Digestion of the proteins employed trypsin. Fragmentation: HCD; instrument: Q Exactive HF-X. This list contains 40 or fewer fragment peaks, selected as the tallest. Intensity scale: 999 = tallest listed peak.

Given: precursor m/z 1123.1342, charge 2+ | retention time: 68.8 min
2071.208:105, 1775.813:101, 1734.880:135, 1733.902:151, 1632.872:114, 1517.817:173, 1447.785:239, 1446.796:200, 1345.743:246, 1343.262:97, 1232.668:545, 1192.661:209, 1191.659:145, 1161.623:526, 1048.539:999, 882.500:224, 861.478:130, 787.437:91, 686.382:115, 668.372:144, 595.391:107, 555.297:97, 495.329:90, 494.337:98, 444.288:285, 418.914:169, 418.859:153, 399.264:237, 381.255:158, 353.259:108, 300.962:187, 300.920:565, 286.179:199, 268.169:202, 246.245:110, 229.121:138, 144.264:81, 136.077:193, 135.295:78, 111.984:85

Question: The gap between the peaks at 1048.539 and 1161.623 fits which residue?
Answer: Taking the difference yields 113.084, in agreement with leucine or isoleucine (L/I), residue mass 113.084.

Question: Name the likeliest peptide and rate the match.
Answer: LATILTDATLALPLEEIEYR
Confidence in the match: high, 99%

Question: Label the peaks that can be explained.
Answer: 136.077 immonium Y, 268.169 b3-H2O, 286.179 b3, 381.255 b4-H2O, 399.264 b4, 494.337 b5-H2O, 595.391 b6-H2O, 882.500 b9-H2O, 1048.539 y8, 1161.623 y9, 1232.668 y10, 1345.743 y11, 1446.796 y12, 1517.817 y13, 1632.872 y14, 1733.902 y15

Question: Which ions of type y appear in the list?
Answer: y8, y9, y10, y11, y12, y13, y14 and y15.

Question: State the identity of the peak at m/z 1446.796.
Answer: Assignment for m/z 1446.796: y12, i.e. the last 12 residues (TLALPLEEIEYR), charge 1+.